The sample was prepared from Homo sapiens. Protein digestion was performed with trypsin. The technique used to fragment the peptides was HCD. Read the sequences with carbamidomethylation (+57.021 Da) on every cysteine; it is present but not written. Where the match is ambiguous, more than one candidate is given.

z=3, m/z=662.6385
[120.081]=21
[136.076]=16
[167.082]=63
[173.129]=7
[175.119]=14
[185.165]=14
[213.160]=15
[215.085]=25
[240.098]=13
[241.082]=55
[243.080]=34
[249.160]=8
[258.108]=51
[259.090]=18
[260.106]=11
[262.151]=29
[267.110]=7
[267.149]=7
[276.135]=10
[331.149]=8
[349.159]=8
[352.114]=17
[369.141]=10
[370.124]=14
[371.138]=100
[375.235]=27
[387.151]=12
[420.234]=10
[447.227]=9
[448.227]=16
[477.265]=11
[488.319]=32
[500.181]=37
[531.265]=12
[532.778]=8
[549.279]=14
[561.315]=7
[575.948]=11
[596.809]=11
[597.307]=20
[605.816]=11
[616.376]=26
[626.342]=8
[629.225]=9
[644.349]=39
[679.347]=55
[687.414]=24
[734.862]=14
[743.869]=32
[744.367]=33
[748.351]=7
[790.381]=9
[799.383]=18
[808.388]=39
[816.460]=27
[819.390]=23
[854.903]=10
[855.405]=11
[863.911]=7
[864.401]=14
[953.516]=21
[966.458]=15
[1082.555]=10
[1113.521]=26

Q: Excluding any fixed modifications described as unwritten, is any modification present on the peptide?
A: Yes, modified as follows: cyclisation to pyroglutamate on the N-terminus.

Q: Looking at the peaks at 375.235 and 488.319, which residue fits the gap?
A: Spacing 113.084 -> leucine or isoleucine (L/I), residue mass 113.084.

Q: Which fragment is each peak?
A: y1 (175.119), y2 (262.151), y3 (375.235), y4 (488.319), y5 (616.376), y6 (687.414), y7 (816.460), y8 (953.516), y8^2+ (477.265), y9 (1082.555), y10^2+ (605.816), y11^2+ (679.347), y12^2+ (743.869), y13^2+ (808.388), b2 (243.080), b3 (371.138), b4 (500.181), b5 (629.225), y9-H2O^2+ (532.778), y10-H2O^2+ (596.809), y12-H2O^2+ (734.862), y13-H2O^2+ (799.383), y14-NH3^2+ (863.911), a2 (215.085), int(QE-H2O) (240.098), int(EE-H2O) (241.082), int(QE) (258.108), int(EE) (259.090), int(MQ) (260.106), int(EH) (267.110), int(FQ) (276.135), int(QEE-H2O) (369.141), int(QEE) (387.151), immonium F (120.081), y12^2+ isotope (744.367)

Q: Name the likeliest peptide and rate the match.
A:
1. [Gln->pyro-Glu]-QMQEEFQEHEAQLLSR - very strong, 99%